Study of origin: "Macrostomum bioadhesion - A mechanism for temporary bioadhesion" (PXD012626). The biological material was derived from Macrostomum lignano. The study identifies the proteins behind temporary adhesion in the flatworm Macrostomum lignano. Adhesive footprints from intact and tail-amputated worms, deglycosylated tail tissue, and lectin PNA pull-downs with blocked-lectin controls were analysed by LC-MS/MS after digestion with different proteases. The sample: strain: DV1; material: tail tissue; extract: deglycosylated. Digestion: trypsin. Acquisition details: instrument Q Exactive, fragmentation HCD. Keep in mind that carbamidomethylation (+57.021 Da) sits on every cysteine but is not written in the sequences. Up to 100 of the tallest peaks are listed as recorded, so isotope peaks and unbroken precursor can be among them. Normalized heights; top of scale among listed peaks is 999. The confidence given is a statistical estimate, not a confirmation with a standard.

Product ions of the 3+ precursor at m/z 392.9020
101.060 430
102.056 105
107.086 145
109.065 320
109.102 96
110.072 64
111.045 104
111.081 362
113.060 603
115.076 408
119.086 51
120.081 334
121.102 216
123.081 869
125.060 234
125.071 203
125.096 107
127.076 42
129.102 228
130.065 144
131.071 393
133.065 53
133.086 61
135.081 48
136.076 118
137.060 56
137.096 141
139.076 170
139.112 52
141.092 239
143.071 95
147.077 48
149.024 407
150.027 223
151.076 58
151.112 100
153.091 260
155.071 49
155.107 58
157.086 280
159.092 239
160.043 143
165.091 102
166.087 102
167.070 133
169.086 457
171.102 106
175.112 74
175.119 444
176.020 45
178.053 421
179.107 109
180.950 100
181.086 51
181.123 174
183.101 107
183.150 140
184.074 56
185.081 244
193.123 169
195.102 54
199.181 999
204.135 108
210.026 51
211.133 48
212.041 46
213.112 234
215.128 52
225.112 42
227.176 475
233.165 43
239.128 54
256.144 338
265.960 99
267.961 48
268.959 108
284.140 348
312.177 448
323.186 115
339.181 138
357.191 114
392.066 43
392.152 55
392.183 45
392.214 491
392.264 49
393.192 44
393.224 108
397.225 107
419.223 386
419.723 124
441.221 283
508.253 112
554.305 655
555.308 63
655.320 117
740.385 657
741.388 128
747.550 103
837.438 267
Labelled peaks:
a2: 199.181
y5: 740.385
y4: 554.305
b2: 227.176
y2: 312.177
y1: 175.119
y6^2: 419.223
y3: 441.221
y6: 837.438
Imm-W: 159.092
y5 13C: 741.388
y6^2 13C: 419.723
int(LPW): 397.225
Imm-E: 102.056
Imm-H: 110.072
y4 13C: 555.308
First choice: LLLPWLEHR (secure)
Elemental formula: C57H89N15O12
Explained intensity: 28%
Backbone bonds with an ion: 7 of 8
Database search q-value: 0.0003